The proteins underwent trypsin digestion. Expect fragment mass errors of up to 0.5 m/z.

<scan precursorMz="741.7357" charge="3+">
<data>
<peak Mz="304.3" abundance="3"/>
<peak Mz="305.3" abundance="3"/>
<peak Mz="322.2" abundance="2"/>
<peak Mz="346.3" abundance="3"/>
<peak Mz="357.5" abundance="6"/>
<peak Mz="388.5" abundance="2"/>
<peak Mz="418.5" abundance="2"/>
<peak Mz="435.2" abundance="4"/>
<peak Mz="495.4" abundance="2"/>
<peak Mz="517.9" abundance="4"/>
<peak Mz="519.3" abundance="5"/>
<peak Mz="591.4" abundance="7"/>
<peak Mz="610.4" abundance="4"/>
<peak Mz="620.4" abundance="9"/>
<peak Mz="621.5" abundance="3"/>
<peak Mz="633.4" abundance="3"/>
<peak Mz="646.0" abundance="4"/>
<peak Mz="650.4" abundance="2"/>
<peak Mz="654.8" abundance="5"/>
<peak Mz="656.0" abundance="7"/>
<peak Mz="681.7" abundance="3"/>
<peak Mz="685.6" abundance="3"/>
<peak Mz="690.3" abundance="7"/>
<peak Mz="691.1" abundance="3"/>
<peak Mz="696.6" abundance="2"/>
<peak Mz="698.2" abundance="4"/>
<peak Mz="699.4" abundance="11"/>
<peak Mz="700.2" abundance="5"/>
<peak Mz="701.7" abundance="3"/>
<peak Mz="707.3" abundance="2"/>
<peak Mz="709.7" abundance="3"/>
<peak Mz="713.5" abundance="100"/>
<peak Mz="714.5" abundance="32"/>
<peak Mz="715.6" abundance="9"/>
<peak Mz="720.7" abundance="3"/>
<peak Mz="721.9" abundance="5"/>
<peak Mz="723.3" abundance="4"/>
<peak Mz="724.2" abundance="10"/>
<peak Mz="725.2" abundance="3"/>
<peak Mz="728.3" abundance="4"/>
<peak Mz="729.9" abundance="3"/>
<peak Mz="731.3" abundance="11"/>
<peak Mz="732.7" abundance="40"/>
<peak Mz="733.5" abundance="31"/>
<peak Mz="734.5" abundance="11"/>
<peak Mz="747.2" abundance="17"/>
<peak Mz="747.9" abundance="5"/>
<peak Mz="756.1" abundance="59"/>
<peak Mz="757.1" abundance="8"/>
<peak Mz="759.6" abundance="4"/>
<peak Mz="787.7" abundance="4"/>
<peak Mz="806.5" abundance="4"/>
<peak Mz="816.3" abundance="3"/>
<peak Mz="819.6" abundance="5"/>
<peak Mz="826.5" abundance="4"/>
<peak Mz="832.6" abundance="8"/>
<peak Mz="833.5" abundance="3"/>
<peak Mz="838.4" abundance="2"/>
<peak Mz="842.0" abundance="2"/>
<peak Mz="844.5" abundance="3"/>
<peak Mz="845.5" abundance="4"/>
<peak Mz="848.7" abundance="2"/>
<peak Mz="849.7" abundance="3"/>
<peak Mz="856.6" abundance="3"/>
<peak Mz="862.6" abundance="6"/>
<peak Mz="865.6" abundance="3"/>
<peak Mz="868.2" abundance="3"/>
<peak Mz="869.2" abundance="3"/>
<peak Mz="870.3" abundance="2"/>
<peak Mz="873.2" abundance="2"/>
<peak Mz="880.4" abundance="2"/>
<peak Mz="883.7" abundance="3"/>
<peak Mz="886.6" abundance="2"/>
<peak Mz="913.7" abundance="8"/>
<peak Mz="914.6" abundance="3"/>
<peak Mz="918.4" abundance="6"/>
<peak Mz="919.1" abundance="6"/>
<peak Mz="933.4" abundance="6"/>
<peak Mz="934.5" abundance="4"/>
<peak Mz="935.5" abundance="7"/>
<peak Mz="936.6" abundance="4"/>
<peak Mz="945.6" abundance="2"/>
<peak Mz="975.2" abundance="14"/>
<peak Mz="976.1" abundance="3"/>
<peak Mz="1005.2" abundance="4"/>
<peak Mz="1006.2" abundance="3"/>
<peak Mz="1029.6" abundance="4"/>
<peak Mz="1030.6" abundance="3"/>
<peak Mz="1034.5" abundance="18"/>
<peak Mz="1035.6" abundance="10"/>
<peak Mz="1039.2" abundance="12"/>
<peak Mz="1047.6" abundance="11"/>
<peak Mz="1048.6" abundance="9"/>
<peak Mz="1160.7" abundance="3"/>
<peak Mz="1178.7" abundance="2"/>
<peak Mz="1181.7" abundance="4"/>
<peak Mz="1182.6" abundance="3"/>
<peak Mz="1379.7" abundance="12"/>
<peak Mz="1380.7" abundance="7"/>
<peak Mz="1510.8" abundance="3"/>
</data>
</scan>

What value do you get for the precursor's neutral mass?
A neutral mass of 2222.185 Da follows from (m/z − 1.00728) × 3.

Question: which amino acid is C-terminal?
It is lysine (K).

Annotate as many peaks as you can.
713.5  y6
826.5  y7 +L
913.7  y8 +S
495.4  b6
610.4  b7 +D
707.3  b8 +P
806.5  b9 +V
935.5  b10 +E
1034.5  b11 +V
1181.7  b12 +F
699.4  b14^2+ +ES
1510.8  b15 +L
756.1  b15^2+
975.2  b19^2+
1039.2  b20^2+ +Q
1379.7  b14-H2O
747.2  b15-H2O^2+
714.5  y6 M+1
914.6  y8 M+1
936.6  b10 M+1
1035.6  b11 M+1
1182.6  b12 M+1
1380.7  b14-H2O M+1

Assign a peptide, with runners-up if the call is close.
LGPGGLDPVEVFESLPEVLQK (99%)